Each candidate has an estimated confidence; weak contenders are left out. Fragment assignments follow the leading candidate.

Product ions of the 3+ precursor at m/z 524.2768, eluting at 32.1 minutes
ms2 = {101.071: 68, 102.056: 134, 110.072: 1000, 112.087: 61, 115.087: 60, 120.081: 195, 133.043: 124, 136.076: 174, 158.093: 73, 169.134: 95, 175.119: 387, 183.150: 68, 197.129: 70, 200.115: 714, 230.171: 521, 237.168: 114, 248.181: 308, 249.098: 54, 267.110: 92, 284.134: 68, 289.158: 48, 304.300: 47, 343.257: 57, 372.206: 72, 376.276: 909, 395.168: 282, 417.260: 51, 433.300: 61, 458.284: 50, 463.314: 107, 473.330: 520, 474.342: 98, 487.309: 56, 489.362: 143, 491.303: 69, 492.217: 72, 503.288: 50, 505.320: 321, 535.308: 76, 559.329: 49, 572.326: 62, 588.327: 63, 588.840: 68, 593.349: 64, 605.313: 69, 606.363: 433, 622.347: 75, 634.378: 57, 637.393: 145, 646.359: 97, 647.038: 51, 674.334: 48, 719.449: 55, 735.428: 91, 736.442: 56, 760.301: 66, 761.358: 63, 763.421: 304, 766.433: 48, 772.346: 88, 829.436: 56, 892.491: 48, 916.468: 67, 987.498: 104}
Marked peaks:
m/z 376.28: y1
m/z 505.32: y2
m/z 606.36: y3
m/z 719.45: y4
m/z 267.11: b2
m/z 395.17: b3
m/z 492.22: b4
m/z 605.31: b5
m/z 487.31: y2-18
m/z 249.10: b2-18
m/z 674.33: b6-18
m/z 102.06: a1
m/z 101.07: immonium Q
m/z 110.07: immonium H
m/z 133.04: immonium C(cam)
m/z 230.17: tag ion
Candidate: [Acetyl]-SHQPLSC[Carbamidomethyl]LTEK[TMT6plex]
Estimated confidence: firm
Theoretical neutral mass: 1569.8024 Da; Source protein: Optineurin (Optn, Q8R5M4); Position in protein: 2-12; Order not fixed by the main ion series: S1-H2, S6-C7

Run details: In terms of species, the sample is from Rattus norvegicus. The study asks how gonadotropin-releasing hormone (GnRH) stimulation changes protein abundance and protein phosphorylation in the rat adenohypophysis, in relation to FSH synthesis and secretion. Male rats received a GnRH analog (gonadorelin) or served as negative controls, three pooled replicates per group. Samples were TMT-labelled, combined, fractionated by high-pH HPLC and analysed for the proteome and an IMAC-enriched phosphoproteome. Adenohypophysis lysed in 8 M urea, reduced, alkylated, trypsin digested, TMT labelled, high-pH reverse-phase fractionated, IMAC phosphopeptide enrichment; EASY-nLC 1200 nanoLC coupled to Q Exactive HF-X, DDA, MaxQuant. Experimental condition: material: adenohypophysis; multiplexed conditions: negative control and GnRH (gonadorelin) treated. Proteins were digested with trypsin. The technique used to fragment the peptides was HCD.